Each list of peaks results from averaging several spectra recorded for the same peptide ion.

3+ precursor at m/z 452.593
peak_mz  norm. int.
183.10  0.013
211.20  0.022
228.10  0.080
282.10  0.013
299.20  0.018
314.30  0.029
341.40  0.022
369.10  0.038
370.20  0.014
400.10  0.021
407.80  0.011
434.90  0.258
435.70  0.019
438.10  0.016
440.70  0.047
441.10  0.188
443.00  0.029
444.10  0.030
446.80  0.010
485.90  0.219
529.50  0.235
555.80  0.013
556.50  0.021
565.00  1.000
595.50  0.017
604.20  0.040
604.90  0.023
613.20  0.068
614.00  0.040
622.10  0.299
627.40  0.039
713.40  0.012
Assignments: y10(2+) 565.00, y11(2+) 622.10, y9(2+) 529.50, y8(2+) 485.90, b2 228.10, y5 627.40, b4-NH3 369.10, y5(2+) 314.30, b2-NH3 211.20, y3 400.10
Matches:
- LNASTIEVKPQR, probability 99%
Chemical formula: C58H102N18O19
Share of listed intensity explained: 68%
Protein: Putative ribosomal recycling factor, mitochondrial (rrf1, O74734)
Location: 154-165

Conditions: This one is from Schizosaccharomyces pombe. Peptide fragmentation: CID. Fragment masses are of low resolution, good to about 0.5 m/z.